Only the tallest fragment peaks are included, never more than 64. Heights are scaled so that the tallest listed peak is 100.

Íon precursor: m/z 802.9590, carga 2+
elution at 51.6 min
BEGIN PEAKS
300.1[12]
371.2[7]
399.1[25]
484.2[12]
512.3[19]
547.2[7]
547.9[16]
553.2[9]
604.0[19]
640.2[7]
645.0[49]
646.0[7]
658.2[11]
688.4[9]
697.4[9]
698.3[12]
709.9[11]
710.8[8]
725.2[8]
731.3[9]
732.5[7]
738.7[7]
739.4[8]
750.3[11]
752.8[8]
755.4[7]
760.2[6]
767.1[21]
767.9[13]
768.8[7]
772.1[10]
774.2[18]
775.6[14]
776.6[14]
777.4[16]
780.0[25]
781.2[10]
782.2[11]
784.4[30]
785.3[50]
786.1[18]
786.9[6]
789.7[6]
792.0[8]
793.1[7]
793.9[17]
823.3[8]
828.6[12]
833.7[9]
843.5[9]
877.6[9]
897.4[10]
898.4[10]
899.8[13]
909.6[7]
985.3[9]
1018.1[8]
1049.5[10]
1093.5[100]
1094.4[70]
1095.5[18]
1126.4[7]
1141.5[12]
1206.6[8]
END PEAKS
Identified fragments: y11 at 1093.5, y11 13C at 1094.4, b4 at 399.1, b5 at 512.3, y12^2 at 604.0, precursor-H2O^2 at 793.9, a5 at 484.2, b3 at 300.1, y14^2 at 709.9, y9 at 897.4, y5 at 553.2, y7 at 739.4, y8-NH3 at 823.3, y12 at 1206.6, y11^2 at 547.2, y6 at 640.2, a4 at 371.2
Top candidate: ADLVIPVGTVSGIHAR (99%)
Error: -0.7 ppm; Matched intensity: 37%; Cleavages seen: 8 of 15; Stretches of unproven order: A1-D2, P6-V7, G8-T9, G12-R16

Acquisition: Proteolytic enzyme: trypsin. Tandem mass spectra were obtained by CID. Expect fragment mass errors of up to 0.5 m/z.